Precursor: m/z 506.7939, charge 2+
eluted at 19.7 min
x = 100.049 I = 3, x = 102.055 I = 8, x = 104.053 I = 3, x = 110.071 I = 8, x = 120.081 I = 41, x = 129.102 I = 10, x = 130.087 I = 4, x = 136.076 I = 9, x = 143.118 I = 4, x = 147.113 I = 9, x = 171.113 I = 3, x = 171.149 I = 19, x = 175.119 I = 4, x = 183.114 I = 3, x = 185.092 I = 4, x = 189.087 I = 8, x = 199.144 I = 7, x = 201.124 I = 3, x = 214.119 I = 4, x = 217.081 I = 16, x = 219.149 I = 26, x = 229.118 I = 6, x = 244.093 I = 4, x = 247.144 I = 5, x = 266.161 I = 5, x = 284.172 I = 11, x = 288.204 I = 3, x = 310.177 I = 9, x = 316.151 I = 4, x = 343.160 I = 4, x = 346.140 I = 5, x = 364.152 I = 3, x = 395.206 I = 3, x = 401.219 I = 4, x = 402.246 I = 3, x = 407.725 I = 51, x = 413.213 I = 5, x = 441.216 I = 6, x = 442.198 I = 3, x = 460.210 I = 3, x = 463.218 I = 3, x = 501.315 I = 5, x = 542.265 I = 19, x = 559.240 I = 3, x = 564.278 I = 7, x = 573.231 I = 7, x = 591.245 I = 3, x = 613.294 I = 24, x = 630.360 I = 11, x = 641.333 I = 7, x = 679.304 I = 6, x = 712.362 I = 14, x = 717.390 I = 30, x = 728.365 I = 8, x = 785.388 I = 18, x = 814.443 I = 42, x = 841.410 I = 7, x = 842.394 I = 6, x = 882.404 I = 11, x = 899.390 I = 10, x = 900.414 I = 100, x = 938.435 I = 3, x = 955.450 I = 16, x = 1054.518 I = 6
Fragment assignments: 102.055 imm E | 171.149 a2 | 175.119 y1 | 199.144 b2 | 288.204 y2 | 316.151 internal-SEV | 343.160 internal-EVN | 402.246 y3 | 407.725 y7++ | 501.315 y4 | 630.360 y5 | 717.390 y6 | 814.443 y7
Ranking:
1. VVPSEVNIR, 99%
Molecular formula: C44H77N13O14
Error: +1.9 ppm
Explained intensity: 27%
Bonds covered: 7 of 8
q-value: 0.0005
Protein match: Linalool 8-monooxygenase (Celly_2485, F0RI21)
Protein positions: 58-66
Protein's organism: Cellulophaga lytica
Specificity: one end was not made by the enzyme

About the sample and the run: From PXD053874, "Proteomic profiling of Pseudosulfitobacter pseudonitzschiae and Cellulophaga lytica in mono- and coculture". Species listed for the study: Cellulophaga lytica and Pseudosulfitobacter pseudonitzschiae. Sample details: material: cells from agar colonies; medium: RMAR agar (1.2% agar). The digestion used trypsin. Peptides were fragmented with HCD and the spectra were recorded on Orbitrap Exploris 480.